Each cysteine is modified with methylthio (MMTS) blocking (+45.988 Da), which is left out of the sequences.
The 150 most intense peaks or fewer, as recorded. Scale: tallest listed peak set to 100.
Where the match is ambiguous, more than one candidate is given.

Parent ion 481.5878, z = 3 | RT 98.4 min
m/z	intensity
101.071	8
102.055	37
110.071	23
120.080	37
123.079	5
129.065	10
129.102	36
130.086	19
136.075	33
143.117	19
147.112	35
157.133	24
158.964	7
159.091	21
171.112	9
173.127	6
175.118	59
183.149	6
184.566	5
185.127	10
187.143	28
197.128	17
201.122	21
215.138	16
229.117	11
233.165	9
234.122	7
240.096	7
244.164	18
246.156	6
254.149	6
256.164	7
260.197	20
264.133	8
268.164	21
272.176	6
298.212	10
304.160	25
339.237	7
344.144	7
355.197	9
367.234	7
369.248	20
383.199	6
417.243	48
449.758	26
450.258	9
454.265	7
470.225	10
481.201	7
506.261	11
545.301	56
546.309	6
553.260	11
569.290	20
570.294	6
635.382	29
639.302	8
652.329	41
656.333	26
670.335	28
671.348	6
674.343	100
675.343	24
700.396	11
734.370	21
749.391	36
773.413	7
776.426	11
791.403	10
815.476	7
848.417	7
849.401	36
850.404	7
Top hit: VPAVSDTVEQLER
Confidence in the match: very strong
PTMs: none; Calculated mass: 1441.7413 Da; Precursor error: +0.2 ppm; Matched intensity: 42%; Bond coverage: 11 of 12; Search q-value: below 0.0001; Source protein: Protein RCR1 (RCR1, P38212); Order not fixed by the main ion series: V1-P2
Labelled peaks:
674.343	y5
175.118	y1
545.301	y4
417.243	y3
652.329	b7-H2O
102.055	imm(E)
670.335	b7
656.333	y5-H2O
304.160	y2
675.343	y5 iso1
268.164	b3
569.290	b6
197.128	b2
470.225	PAVSD internal
355.197	PAVS internal
101.071	imm(Q)
339.237	a4
773.413	y6
454.265	b5
367.234	b4
546.309	y4 iso1
570.294	b6 iso1

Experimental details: Species: Saccharomyces cerevisiae. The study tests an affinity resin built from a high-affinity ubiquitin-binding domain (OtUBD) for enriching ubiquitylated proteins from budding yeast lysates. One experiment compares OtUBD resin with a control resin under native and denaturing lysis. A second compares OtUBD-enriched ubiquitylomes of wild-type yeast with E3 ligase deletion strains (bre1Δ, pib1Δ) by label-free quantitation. The sample: material: whole cell lysate, affinity pulldown eluate; medium: YPD; time: mid-exponential phase. The protease here was trypsin. The spectra were recorded on Q Exactive.